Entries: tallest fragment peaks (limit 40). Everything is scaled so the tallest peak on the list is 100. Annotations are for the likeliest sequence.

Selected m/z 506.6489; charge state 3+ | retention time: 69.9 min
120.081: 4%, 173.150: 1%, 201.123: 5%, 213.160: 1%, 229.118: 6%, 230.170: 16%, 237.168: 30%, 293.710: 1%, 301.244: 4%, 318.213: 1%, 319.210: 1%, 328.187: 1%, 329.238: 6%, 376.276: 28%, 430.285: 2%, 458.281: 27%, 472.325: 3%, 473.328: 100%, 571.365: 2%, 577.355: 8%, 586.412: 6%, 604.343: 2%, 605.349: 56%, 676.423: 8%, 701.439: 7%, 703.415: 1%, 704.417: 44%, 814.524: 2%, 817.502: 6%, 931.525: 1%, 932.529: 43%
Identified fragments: 376.276: y1, 473.328: y2, 237.168: y2²⁺, 586.412: y3, 293.710: y3²⁺, 701.439: y4, 814.524: y5, 329.238: b1, 458.281: b2, 605.349: b3, 704.417: b4, 817.502: b5, 932.529: b6, 301.244: a1, 430.285: a2, 577.355: a3, 676.423: a4, 201.123: internal LD-CO, 213.160: internal VL, 229.118: internal LD, 328.187: internal VLD, 120.081: imm F, 230.170: intact tag
Candidate: [+229.1629]-VEFVLDLPK[+229.1629] [near certain]
Molecular formula: C67[13C]8H122N12[15N]2O18 | Calculated mass: 1516.9271 Da | Share of listed intensity explained: 97% | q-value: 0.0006 | From protein: Acyl-coenzyme A synthetase ACSM2, mitochondrial (Acsm2, Q8K0L3) | Protein positions: 545-553 | Species: Mus musculus | Measured neutral mass: 1516.925 Da

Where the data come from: The sample analysed here came from Mus musculus. Recorded for this sample: strain: C57BL/6N; sex: male and female mixed in TMT set. The protease here was trypsin. Instrument and fragmentation method: Orbitrap Exploris 240, HCD.